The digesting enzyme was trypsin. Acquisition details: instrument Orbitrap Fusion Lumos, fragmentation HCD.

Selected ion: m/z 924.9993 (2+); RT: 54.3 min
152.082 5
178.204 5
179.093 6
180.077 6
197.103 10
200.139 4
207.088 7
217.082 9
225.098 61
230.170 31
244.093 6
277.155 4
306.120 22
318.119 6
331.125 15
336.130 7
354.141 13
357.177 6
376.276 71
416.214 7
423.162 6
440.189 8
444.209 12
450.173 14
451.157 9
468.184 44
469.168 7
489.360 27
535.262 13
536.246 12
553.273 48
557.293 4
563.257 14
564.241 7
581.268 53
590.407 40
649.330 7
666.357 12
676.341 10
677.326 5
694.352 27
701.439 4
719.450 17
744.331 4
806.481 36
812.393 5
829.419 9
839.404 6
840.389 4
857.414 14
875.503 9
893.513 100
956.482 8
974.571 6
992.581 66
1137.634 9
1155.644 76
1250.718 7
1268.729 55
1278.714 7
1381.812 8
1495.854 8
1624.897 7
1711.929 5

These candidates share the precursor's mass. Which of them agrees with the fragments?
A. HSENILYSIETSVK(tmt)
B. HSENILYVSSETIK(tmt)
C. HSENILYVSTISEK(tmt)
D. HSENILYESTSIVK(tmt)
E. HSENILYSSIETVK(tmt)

Answer: B (HSENILYVSSETIK(tmt)). Matches (b and y ions) = 14 for A, 20 for B, 17 for C, 14 for D and 14 for E.

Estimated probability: 99%
What each peak is: a2 at 197.10 | b2-H2O at 207.09 | internal-SE at 217.08 | b2 at 225.10 | intact tag at 230.17 | internal-EN at 244.09 | internal-LY at 277.16 | internal-SEN at 331.13 | b3-H2O at 336.13 | b3 at 354.14 | internal-ENI at 357.18 | y1 at 376.28 | a4 at 440.19 | internal-SENI at 444.21 | b4-H2O at 450.17 | b4-NH3 at 451.16 | b4 at 468.18 | y2 at 489.36 | a5 at 553.27 | b5-H2O at 563.26 | b5-NH3 at 564.24 | b5 at 581.27 | y3 at 590.41 | a6 at 666.36 | b6-H2O at 676.34 | b6-NH3 at 677.33 | b6 at 694.35 | y4-H2O at 701.44 | y4 at 719.45 | y5 at 806.48 | a7 at 829.42 | b7-H2O at 839.40 | b7-NH3 at 840.39 | b7 at 857.41 | y6-H2O at 875.50 | y6 at 893.51 | b8 at 956.48 | y7-H2O at 974.57 | y7 at 992.58 | y8-H2O at 1137.63 | y8 at 1155.64 | y9-H2O at 1250.72 | y9 at 1268.73 | y10 at 1381.81 | y11 at 1495.85 | y12 at 1624.90 | y13 at 1711.93